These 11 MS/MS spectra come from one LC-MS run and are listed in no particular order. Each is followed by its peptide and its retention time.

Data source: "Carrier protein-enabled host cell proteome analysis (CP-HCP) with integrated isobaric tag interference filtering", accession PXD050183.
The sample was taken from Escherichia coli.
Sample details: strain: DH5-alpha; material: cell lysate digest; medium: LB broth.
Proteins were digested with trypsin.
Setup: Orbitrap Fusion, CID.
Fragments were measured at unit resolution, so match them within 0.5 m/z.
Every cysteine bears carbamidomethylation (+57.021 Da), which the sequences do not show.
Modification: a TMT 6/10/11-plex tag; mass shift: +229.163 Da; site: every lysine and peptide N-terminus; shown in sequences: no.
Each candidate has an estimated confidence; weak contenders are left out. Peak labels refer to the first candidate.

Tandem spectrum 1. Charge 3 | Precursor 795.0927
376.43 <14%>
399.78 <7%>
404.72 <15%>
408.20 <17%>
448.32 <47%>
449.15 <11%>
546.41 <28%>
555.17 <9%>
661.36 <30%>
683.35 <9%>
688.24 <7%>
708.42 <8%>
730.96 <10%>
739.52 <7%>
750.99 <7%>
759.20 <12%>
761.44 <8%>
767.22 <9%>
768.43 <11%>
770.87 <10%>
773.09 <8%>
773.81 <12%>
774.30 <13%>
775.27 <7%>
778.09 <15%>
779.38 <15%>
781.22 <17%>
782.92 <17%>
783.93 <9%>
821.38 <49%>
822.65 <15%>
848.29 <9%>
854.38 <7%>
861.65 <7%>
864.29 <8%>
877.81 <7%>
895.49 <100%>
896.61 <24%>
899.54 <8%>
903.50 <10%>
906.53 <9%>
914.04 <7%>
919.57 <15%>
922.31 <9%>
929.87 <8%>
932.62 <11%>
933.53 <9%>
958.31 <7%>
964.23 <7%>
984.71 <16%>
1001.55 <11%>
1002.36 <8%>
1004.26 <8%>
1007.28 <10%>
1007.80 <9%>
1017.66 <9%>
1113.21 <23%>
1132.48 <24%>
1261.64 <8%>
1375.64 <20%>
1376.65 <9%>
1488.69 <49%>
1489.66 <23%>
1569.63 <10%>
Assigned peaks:
ion	m/z
y5²⁺	399.78
y6²⁺	448.32
y3	546.41
y4	661.36
b11²⁺	688.24
b4	708.42
b5	821.38
y6	895.49
y6+i	896.61
b15²⁺	919.57
y16²⁺	984.71
b7	1017.66
b8	1132.48
b9	1261.64
b11	1375.64
b11+i	1376.65
b12	1488.69
b12+i	1489.66
Candidate: ADEYLPVDEGGIPHDGLK
ID confidence: 99%
Next best: -
Recorded at 46.4 min

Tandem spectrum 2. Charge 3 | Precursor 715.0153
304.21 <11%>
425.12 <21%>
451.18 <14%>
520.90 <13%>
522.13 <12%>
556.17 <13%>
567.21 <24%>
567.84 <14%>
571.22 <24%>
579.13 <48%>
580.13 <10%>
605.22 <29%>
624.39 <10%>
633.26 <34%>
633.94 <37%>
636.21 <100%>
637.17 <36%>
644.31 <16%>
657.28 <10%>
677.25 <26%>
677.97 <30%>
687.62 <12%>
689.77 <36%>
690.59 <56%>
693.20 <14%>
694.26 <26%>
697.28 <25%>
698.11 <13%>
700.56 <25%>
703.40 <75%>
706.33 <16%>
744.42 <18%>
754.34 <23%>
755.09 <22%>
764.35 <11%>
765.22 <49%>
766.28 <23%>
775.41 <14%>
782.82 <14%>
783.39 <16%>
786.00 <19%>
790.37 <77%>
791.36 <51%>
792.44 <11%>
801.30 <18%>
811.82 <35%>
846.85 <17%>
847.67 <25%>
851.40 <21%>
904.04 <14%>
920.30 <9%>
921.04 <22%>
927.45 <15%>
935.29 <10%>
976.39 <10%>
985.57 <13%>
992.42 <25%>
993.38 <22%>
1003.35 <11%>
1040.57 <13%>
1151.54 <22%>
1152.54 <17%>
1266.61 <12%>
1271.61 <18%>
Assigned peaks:
ion	m/z
y2	304.21
y3	451.18
y4	522.13
y5	579.13
y5+i	580.13
b9²⁺	605.22
b10-H2O²⁺	624.39
b10²⁺	633.26
y6	636.21
y6+i	637.17
y13²⁺	677.25
b11²⁺	689.77
b12²⁺	754.34
y7	765.22
y7+i	766.28
b13²⁺	782.82
b5	790.37
b5+i	791.36
b14²⁺	811.82
b15²⁺	846.85
b16²⁺	920.30
y9	935.29
y10	992.42
b8	1151.54
b8+i	1152.54
Candidate: VQEGFPTYGGLEGGAM[Oxidation]ER
ID confidence: 99%
Next best: -
Recorded at 27.9 min

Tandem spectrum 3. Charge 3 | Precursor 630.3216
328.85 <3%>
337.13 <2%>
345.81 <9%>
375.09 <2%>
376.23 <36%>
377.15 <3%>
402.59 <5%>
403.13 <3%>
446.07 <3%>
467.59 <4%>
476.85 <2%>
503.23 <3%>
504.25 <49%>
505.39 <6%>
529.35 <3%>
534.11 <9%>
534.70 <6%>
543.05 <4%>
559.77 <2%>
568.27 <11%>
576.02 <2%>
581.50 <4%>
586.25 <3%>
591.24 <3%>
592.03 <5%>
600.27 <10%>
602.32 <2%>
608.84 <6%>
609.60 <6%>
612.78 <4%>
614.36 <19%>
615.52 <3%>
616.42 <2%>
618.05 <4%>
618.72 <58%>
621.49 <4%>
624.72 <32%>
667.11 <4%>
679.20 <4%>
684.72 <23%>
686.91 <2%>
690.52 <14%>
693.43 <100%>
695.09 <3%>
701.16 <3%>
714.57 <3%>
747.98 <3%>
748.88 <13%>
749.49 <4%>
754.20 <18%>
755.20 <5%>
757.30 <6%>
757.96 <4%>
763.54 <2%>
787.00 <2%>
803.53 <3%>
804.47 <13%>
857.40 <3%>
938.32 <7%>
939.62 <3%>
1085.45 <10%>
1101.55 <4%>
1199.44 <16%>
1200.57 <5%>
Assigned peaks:
ion	m/z
y3²⁺	345.81
y1	376.23
y1+i	377.15
y2	504.25
y2+i	505.39
b7-H2O²⁺	534.11
y7²⁺	568.27
b8²⁺	600.27
b9-H2O²⁺ or b9-NH3²⁺	684.72
y3	690.52
b9²⁺	693.43
y10²⁺	748.88
b4	754.20
b4+i	755.20
b10²⁺	757.30
y4	804.47
b6	938.32
b7	1085.45
b8	1199.44
b8+i	1200.57
Candidate: YNCSPSFNWQK
ID confidence: 99%
Next best: -
Recorded at 27.8 min

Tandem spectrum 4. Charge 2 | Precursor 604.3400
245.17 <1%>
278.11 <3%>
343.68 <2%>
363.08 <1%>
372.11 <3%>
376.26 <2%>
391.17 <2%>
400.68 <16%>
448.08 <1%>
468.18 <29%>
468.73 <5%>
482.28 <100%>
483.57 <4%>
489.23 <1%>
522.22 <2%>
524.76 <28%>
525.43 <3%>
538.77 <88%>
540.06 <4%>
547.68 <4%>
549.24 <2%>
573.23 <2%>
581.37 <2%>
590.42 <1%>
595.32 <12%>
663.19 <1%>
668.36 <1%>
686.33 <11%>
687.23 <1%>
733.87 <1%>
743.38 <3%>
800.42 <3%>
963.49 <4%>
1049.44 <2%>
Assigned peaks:
ion	m/z
y2	245.17
y3-NH3	391.17
b6²⁺	400.68
b7²⁺	482.28
y5	522.22
b8²⁺	538.77
b3	549.24
parent-H2O²⁺	595.32
b4-H2O	668.36
b4	686.33
b4+i	687.23
b5	743.38
b6	800.42
b7	963.49
Candidate: FATHGGYLL
ID confidence: 99%
Next best: -
Recorded at 40.4 min

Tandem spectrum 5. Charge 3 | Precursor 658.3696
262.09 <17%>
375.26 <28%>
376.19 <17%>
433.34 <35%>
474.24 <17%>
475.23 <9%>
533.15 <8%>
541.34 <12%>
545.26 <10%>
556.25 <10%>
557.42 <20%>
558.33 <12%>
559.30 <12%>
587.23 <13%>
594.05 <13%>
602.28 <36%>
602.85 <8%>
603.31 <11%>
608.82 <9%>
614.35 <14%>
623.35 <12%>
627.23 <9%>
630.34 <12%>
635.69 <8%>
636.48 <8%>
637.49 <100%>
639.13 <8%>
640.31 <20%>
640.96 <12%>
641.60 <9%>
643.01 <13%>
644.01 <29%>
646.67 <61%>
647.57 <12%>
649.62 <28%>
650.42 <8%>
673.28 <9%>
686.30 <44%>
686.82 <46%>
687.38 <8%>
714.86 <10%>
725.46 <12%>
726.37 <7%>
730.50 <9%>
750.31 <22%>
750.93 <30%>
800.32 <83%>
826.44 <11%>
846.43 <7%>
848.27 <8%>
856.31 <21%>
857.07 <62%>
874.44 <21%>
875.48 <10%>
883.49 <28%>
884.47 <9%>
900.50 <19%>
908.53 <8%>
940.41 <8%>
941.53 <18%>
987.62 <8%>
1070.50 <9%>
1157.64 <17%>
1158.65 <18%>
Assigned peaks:
ion	m/z
y2	262.09
y3	375.26
y4	474.24
b9-H2O²⁺	541.34
y5	545.26
b3	557.42
b10²⁺	594.05
y6	602.28
y7	673.28
b12²⁺	686.82
b13²⁺	714.86
b5	725.46
b5+i	726.37
b14²⁺	750.31
b15²⁺	800.32
b6	826.44
y9	874.44
y9+i	875.48
b7	883.49
b7+i	884.47
Candidate: LTLPATGSESNAGAVISR
ID confidence: 99%
Next best: -
Recorded at 36.0 min

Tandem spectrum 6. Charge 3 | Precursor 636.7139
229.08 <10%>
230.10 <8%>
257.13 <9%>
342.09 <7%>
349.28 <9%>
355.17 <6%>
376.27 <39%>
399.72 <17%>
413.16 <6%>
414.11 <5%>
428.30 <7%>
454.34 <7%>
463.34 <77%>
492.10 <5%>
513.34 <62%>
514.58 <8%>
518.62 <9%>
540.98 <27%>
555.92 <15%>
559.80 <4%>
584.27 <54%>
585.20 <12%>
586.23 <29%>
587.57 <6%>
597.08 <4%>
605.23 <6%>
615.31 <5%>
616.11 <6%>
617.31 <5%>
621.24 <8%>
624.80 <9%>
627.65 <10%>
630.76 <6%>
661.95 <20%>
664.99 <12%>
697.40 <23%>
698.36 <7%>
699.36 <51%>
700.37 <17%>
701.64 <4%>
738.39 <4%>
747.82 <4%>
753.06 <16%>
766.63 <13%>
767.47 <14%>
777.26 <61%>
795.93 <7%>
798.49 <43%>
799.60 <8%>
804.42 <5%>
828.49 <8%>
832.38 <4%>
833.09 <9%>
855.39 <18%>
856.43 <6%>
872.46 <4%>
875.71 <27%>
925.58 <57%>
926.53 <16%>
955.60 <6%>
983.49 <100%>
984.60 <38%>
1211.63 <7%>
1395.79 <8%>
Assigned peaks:
ion	m/z
y2²⁺	257.13
y4²⁺	349.28
y1	376.27
b6²⁺	399.72
b7²⁺	428.30
y6²⁺	463.34
y2	513.34
b9²⁺	540.98
y8²⁺	555.92
y3	584.27
y3+i	585.20
b4	586.23
y9²⁺	605.23
parent-H2O³⁺	630.76
y10²⁺	661.95
y4	697.40
b5	699.36
b5+i	700.37
y12²⁺	747.82
b13²⁺	766.63
b6	798.49
b6+i	799.60
y13²⁺	804.42
y5	828.49
b7	855.39
b7+i	856.43
y6	925.58
y6+i	926.53
b8	983.49
b8+i	984.60
b10	1211.63
b12	1395.79
Candidate: AIGDIVGQPMLAHK
ID confidence: 99%
Next best: -
Recorded at 50.8 min

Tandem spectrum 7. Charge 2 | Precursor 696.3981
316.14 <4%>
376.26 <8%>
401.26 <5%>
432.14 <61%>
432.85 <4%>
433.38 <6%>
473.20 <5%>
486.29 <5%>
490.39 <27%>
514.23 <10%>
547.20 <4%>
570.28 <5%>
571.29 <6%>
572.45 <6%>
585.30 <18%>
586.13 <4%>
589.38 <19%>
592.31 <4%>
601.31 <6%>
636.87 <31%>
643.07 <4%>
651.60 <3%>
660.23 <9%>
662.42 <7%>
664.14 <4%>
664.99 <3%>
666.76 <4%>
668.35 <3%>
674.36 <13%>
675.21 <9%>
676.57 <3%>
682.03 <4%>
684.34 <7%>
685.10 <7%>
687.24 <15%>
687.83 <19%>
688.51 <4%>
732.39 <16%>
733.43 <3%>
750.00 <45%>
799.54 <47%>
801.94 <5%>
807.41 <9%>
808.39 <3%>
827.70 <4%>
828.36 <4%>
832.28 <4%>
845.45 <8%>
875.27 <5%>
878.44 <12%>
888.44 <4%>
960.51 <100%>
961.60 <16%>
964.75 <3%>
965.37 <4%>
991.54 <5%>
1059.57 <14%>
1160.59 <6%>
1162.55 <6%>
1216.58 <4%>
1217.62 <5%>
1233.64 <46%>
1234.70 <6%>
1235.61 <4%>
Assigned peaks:
ion	m/z
y3-NH3	316.14
b2	401.26
y4	432.14
a3	486.29
b3	514.23
y5	547.20
b4	585.30
b4+i	586.13
y6	660.23
parent-H2O²⁺	687.24
b5	732.39
b5+i	733.43
y7	807.41
y7+i	808.39
b6-NH3	828.36
b6	845.45
y8	878.44
b7	960.51
b7+i	961.60
y9	991.54
b8	1059.57
b9	1160.59
b10	1217.62
Candidate: GNLAFLDVTGR
ID confidence: 99%
Next best: -
Recorded at 53.8 min

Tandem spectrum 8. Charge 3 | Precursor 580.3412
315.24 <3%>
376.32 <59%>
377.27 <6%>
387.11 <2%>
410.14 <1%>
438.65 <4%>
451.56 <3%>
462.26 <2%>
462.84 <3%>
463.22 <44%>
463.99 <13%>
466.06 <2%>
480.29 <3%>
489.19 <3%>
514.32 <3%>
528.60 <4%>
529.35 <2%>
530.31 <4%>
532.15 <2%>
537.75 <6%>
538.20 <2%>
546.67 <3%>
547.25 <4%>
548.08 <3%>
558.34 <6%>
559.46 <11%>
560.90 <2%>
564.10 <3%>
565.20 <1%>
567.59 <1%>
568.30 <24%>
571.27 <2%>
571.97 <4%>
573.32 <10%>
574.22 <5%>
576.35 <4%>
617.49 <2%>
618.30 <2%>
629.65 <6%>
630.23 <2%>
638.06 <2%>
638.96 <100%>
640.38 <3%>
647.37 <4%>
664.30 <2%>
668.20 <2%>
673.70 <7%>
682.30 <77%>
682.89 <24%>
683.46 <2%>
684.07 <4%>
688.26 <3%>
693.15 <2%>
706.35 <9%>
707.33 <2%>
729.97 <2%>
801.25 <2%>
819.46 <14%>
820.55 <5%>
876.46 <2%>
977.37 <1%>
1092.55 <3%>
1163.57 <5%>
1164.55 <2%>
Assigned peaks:
ion	m/z
y1	376.32
y1+i	377.27
y2	463.22
b8-H2O²⁺	537.75
y3-H2O	558.34
b3 or y3-NH3	559.46
b9-H2O²⁺	573.32
y3	576.35
b10²⁺	638.96
y4	647.37
b11²⁺	682.30
b4	706.35
b4+i	707.33
b5	819.46
b5+i	820.55
b6	876.46
b8	1092.55
b9	1163.57
b9+i	1164.55
Candidate: ELSFIGTDALSK
ID confidence: 99%
Next best: -
Recorded at 84.5 min

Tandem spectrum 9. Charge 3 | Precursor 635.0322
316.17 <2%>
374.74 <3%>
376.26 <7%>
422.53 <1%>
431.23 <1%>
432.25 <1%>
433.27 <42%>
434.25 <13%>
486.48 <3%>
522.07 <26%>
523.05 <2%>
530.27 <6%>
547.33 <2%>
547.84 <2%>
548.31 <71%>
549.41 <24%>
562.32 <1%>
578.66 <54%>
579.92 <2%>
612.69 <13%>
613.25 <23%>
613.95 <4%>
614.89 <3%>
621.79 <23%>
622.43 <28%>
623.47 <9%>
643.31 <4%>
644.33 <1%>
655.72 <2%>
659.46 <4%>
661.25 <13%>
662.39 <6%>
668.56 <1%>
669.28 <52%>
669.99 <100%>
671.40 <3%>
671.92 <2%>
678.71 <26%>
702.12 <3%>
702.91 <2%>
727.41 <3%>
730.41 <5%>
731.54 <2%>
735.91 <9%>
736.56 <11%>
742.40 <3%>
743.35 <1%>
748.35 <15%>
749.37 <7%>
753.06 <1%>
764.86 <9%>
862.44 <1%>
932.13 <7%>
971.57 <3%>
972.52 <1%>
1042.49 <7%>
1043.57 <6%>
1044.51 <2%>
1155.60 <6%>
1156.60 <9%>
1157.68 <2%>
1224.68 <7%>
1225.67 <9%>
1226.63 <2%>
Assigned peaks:
ion	m/z
y5²⁺	374.74
y1	376.26
y2	433.27
y2+i	434.25
b7²⁺	522.07
y3-H2O	530.27
y3	548.31
y3+i	549.41
b8²⁺	578.66
b9-H2O²⁺	612.69
b9²⁺ or y10-H2O²⁺	621.79
y4	661.25
y4+i	662.39
b10-H2O²⁺	669.28
b10²⁺ or y11-H2O²⁺	678.71
y5-H2O	730.41
y5-H2O+i	731.54
b4	742.40
b4+i	743.35
y5	748.35
y5+i	749.37
b12²⁺	764.86
b6	971.57
b6+i	972.52
b7	1042.49
b7+i	1043.57
b8	1155.60
b9-H2O	1224.68
Candidate: WLNVNDALSIDGK
ID confidence: 99%
Next best: -
Recorded at 86.4 min

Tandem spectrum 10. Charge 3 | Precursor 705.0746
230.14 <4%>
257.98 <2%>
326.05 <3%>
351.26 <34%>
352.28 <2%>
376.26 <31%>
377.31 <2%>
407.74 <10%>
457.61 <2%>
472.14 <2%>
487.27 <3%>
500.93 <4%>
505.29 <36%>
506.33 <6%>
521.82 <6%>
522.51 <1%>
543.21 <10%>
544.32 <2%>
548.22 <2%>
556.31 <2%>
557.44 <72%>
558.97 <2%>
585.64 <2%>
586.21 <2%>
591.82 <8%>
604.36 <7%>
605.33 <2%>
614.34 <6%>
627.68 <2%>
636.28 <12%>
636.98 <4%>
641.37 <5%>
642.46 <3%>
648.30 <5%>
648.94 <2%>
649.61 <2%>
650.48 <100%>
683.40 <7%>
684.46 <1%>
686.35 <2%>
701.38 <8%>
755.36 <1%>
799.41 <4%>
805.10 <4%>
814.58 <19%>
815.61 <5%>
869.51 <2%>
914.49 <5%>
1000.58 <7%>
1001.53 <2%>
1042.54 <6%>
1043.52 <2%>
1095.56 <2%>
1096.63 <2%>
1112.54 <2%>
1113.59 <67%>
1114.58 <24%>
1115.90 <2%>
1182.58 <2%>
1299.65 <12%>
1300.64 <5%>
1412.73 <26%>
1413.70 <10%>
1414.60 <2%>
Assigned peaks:
ion	m/z
y4²⁺	351.26
y1	376.26
y1+i	377.31
y5²⁺	407.74
y2-H2O	487.27
y6²⁺	500.93
y2	505.29
y2+i	506.33
b7²⁺	521.82
b8²⁺	557.44
y3	604.36
y3+i	605.33
b9-H2O²⁺	641.37
y9-H2O²⁺	648.94
b9²⁺	650.48
y4-H2O	683.40
y4-H2O+i	684.46
b4	686.35
y4	701.38
b5	799.41
b12²⁺	805.10
y5	814.58
y5+i	815.61
b13²⁺	869.51
b6	914.49
y6	1000.58
y6+i	1001.53
b7	1042.54
b7+i	1043.52
b8	1113.59
b8+i	1114.58
b9	1299.65
b9+i	1300.64
b10	1412.73
b10+i	1413.70
Candidate: VLDELDQAWLPVEK
ID confidence: 99%
Next best: -
Recorded at 87.2 min

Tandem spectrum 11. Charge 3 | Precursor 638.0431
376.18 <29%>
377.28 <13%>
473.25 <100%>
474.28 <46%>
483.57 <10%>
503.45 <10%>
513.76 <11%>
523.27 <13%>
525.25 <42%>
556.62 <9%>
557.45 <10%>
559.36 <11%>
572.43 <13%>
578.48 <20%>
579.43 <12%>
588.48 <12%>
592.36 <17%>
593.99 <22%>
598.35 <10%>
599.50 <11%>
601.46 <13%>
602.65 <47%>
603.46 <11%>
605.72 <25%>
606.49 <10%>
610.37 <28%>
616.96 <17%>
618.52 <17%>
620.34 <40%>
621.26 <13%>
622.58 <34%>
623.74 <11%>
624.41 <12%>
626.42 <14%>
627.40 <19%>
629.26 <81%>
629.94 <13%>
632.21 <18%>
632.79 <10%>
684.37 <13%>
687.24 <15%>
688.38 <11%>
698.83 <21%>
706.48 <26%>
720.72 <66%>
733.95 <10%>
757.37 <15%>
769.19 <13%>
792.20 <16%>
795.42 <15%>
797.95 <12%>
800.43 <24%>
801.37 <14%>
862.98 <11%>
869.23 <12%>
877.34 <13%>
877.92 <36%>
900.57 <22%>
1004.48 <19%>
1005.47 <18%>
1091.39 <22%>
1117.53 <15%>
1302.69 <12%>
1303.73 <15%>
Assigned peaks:
ion	m/z
y1	376.18
y2	473.25
y7²⁺	483.57
b3 or b9²⁺	559.36
y3-H2O	592.36
y3	610.37
parent-H2O³⁺	632.21
b5	687.24
b12²⁺	720.72
y12²⁺	733.95
b13²⁺	769.19
y5	795.42
b6	800.43
b6+i	801.37
b8	1004.48
b9	1117.53
b11	1302.69
Candidate: DTLAGIFGIGQHPK
ID confidence: 99%
Next best: -
Recorded at 76.9 min